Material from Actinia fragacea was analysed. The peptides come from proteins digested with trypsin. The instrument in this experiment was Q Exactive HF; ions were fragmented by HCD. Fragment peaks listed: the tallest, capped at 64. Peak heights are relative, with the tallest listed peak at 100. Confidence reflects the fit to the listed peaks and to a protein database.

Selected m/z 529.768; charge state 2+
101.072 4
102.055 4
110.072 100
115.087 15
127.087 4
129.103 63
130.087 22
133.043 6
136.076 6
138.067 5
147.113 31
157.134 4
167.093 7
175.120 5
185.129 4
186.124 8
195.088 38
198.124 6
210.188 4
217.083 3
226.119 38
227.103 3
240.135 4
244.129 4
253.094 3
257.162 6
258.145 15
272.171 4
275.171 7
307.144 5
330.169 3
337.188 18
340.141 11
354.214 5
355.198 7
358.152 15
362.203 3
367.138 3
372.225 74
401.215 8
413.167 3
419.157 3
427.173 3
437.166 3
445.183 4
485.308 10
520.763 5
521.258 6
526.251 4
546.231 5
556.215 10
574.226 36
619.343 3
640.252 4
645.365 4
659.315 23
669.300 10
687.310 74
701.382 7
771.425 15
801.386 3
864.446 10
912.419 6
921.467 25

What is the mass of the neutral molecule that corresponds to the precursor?
1057.521 Da, from (m/z − 1.00728) × 2.

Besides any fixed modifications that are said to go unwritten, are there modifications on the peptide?
Negative.

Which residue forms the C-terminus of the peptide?
Lysine (K).

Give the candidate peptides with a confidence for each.
HGYSELPQK
Probability correct: 99%
Other candidates: -

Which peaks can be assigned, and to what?
- y1, 147.113
- y2, 275.171
- y3, 372.225
- y4, 485.308
- y6, 701.382
- y7, 864.446
- y8, 921.467
- b2, 195.088
- b3, 358.152
- b4, 445.183
- b5, 574.226
- b6, 687.310
- b8, 912.419
- y1-H2O, 129.103
- y1-NH3, 130.087
- y2-H2O, 257.162
- y2-NH3, 258.145
- y3-H2O, 354.214
- y3-NH3, 355.198
- b3-H2O, 340.141
- b4-H2O, 427.173
- b5-H2O, 556.215
- b6-H2O, 669.300
- a2, 167.093
- a5, 546.231
- a6, 659.315
- precursor-H2O²⁺, 520.763
- precursor-NH3²⁺, 521.258
- internal PQ-CO, 198.124
- internal SE, 217.083
- internal PQ, 226.119
- internal GYSE, 437.166
- Imm-Q, 101.072
- Imm-E, 102.055
- Imm-H, 110.072
- Imm-Y, 136.076

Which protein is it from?
Uncharacterized protein LOC116300603 (LOC116300603, A0A6P8ICM1, Actinia tenebrosa), residues 173 to 181.

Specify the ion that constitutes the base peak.
The peak at m/z 110.072 is the ion Imm-H, which here means the immonium ion of histidine.